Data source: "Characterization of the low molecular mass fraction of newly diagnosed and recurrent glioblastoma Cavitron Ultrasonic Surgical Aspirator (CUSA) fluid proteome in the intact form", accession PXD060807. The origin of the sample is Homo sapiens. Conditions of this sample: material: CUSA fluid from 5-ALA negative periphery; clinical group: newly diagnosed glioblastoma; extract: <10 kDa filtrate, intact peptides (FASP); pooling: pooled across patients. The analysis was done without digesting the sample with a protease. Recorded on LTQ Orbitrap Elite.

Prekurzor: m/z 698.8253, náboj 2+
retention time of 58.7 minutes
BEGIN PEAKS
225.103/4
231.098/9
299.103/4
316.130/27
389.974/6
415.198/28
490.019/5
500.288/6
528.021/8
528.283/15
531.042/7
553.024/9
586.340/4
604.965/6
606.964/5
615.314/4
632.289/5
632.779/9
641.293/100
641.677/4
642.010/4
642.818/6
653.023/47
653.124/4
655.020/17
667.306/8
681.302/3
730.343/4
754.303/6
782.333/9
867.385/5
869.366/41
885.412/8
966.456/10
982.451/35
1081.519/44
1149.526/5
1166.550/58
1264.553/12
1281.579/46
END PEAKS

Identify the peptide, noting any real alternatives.
#1 WEVISDEHGIDP - almost certain, 99%

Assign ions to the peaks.
- 231.10: y2
- 316.13: b2
- 415.20: b3
- 500.29: a4
- 528.28: b4
- 615.31: b5
- 632.29: b11-H2O 2+
- 641.29: b11 2+
- 667.31: y6
- 730.34: b6
- 782.33: y7
- 869.37: y8
- 982.45: y9
- 1081.52: y10
- 1166.55: b10
- 1281.58: b11